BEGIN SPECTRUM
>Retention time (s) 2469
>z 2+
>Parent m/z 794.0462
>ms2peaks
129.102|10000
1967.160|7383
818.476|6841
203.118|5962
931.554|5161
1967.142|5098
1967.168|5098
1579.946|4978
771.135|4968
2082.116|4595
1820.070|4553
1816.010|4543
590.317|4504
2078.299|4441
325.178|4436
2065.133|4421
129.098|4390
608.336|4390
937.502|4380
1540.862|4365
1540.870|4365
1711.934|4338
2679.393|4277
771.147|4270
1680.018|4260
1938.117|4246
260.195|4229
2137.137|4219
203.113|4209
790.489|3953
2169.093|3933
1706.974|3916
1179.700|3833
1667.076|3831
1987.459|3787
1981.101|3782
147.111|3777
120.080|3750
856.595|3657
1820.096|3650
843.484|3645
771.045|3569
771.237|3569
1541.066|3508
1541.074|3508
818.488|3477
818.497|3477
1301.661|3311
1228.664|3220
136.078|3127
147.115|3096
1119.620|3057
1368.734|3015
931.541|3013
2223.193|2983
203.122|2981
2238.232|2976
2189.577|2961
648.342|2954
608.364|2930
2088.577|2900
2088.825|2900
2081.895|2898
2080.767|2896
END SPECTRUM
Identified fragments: none
Call: unknown
Precursor neutral mass: 1586.078 Da

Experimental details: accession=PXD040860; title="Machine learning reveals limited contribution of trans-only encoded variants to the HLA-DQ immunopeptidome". The sample under study is from Homo sapiens. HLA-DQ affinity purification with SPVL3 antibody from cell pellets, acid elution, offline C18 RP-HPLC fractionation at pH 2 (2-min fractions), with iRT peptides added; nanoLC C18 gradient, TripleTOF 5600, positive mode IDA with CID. Recorded for this sample: run type: fraction series; strain: IHW09093; material: HLA-homozygous B lymphoblastoid cells; medium: RPMI with 15% fetal bovine serum and sodium pyruvate; extract: HLA-DQ-bound peptides (SPVL3 antibody affinity eluate); fraction: RP-HPLC fraction 28. Digestion protocol: none (no protease). Acquired on TripleTOF 5600.